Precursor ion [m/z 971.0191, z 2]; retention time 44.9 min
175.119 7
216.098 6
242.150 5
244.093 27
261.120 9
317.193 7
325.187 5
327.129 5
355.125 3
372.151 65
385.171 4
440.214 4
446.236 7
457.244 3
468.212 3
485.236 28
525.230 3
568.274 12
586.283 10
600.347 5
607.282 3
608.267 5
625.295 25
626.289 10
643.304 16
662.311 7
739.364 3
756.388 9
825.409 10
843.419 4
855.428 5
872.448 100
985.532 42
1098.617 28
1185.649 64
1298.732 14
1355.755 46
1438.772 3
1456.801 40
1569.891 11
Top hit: (cam)-ADQLTGLSLLPLSEEAAR
Match confidence: 70%
Observed mass: 1940.024 Da
Peak identities:
y1 175.12
a2 216.10
internal-QL 242.15
b2 244.09
y3 317.19
b3-17 355.13
b3 372.15
y4 446.24
a4 457.24
b4-17 468.21
b4 485.24
b5-18 568.27
b5 586.28
b6-18 625.30
b6 643.30
y6 662.31
b7-17 739.36
b7 756.39
b8-18 825.41
b8 843.42
y8-17 855.43
y8 872.45
y9 985.53
y10 1098.62
y11 1185.65
y12 1298.73
y13 1355.76
y14 1456.80
y15 1569.89

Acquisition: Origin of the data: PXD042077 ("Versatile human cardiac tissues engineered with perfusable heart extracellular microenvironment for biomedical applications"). Taxon: Sus scrofa domesticus. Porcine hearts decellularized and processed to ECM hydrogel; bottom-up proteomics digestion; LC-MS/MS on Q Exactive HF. Sample conditions: material: decellularized heart extracellular matrix hydrogel. Proteolysis: trypsin. Acquired on Q Exactive HF with HCD.